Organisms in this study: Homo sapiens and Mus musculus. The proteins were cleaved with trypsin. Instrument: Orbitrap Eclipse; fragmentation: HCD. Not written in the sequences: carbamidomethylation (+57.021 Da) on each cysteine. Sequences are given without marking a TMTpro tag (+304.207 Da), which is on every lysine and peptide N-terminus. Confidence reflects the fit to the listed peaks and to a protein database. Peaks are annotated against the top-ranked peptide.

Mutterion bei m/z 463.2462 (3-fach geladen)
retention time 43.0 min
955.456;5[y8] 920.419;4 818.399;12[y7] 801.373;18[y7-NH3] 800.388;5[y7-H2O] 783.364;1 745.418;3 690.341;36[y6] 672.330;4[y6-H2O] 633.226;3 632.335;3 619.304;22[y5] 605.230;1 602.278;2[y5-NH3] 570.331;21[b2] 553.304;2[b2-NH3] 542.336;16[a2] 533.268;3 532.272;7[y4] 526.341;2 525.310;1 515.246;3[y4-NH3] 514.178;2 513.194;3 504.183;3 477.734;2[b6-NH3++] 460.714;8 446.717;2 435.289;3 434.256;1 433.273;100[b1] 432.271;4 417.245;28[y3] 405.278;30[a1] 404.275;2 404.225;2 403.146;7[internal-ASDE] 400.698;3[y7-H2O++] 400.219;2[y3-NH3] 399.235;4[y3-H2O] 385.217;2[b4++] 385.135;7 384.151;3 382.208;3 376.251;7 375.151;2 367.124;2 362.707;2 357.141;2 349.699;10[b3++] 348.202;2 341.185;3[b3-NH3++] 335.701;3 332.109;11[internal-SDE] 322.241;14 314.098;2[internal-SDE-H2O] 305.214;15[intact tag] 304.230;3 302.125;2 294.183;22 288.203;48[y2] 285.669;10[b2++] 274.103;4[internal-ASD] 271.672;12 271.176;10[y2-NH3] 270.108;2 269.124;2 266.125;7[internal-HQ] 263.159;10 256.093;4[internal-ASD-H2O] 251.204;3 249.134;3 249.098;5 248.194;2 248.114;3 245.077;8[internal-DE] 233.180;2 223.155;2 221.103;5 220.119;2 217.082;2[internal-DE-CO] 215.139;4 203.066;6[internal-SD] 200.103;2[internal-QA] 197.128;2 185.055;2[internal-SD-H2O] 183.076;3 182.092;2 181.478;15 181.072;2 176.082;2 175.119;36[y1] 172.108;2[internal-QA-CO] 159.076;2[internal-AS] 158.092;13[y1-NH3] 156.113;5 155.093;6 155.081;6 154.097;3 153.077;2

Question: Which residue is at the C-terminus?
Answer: It is arginine (R).

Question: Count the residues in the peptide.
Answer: Its length is 9 residues.

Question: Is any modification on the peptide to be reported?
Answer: No reportable modification.

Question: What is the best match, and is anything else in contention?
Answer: QHQASDEIR (99%)

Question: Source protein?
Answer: Spectrin beta chain, erythrocytic (Sptb, P15508, Mus musculus), residues 1964 to 1972.

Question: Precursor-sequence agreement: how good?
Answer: The expected m/z is 463.2465, making the error -0.6 ppm.

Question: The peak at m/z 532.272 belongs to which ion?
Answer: Ion y4 is the peak at m/z 532.272: the last 4 residues (DEIR), charge 1+.